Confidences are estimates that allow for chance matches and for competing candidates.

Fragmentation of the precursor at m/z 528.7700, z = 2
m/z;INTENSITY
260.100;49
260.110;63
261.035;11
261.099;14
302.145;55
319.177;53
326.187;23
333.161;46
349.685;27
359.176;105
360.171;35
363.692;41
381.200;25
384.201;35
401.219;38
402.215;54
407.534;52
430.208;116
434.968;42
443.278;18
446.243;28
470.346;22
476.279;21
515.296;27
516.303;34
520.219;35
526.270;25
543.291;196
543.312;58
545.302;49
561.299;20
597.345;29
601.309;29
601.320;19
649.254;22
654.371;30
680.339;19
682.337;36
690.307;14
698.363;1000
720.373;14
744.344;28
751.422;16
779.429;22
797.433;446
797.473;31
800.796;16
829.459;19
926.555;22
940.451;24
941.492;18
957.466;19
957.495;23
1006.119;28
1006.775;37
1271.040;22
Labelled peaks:
m/z 601.309: y5
m/z 698.363: y6
m/z 349.685: y6++
m/z 797.433: y7
m/z 957.466: y8
m/z 260.110: b2
m/z 359.176: b3
m/z 401.219: internal VPGF
m/z 430.208: internal PGFQ
m/z 446.243: internal GFQI
m/z 543.291: internal PGFQI
Ranking:
#1 VC(+57.02)VPGFQIH - 95%
Modified residues: carbamidomethylation on C2; Chemical formula: C48H73N13O12S; Calculated mass: 1055.5222 Da; Cleavages seen: 4 of 8; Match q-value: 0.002; Neutral mass: 1055.525 Da; Termini: one end was not made by the enzyme; Order taken from the database: G5-H9

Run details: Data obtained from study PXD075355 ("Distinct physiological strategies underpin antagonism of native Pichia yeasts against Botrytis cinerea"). Organisms in this study: Pichia kudriavzevii and Pichia kluyveri. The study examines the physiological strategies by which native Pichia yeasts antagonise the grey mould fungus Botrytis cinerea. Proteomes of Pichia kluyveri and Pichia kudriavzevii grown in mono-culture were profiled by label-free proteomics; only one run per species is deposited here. Experimental condition: material: cells from culture; treatment: mono-culture. Digestion enzyme: trypsin. Instrument: timsTOF Pro.